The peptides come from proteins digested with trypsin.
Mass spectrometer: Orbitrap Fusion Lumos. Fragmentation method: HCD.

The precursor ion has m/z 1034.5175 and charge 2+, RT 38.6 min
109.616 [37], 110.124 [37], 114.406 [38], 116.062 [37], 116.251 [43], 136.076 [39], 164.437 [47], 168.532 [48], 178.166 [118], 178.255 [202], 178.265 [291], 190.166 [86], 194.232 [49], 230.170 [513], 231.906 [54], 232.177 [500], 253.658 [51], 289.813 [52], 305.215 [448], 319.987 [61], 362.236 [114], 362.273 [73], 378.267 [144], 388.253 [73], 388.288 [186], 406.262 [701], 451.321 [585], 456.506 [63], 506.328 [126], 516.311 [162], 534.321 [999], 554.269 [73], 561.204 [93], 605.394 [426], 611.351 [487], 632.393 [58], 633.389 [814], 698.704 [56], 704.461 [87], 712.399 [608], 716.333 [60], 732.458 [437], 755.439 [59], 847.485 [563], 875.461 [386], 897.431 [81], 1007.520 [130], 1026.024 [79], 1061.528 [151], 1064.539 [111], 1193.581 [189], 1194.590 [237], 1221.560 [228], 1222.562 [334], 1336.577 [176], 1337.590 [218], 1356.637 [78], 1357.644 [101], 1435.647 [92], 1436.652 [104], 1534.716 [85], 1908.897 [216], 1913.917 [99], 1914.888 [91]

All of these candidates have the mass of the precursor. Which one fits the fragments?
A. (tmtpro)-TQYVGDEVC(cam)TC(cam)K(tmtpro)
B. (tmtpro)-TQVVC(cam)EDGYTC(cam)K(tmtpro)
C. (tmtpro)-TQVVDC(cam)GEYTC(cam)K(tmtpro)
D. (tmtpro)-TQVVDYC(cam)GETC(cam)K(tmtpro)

Final answer: C, (tmtpro)-TQVVDC(cam)GEYTC(cam)K(tmtpro). Matched b and y ions by option: 7 for A, 13 for B, 18 for C and 13 for D.

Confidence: very high, 99%
Marked peaks: y1+ (451.321); y2+ (611.351); y3+ (712.399); y4+ (875.461); y6+ (1061.528); y7+ (1221.560); y8+ (1336.577); y9+ (1435.647); y10+ (1534.716); b1+ (406.262); b2+ (534.321); b3+ (633.389); b4+ (732.458); b5+ (847.485); b6+ (1007.520); b7+ (1064.539); b8+ (1193.581); b9+ (1356.637); b2-H2O+ (516.311); a1+ (378.267); a2+ (506.328); a3+ (605.394); a4+ (704.461); immonium Y (136.076); whole tag (305.215); b8+ isotope (1194.590); y7+ isotope (1222.562); y8+ isotope (1337.590); b9+ isotope (1357.644); y9+ isotope (1436.652)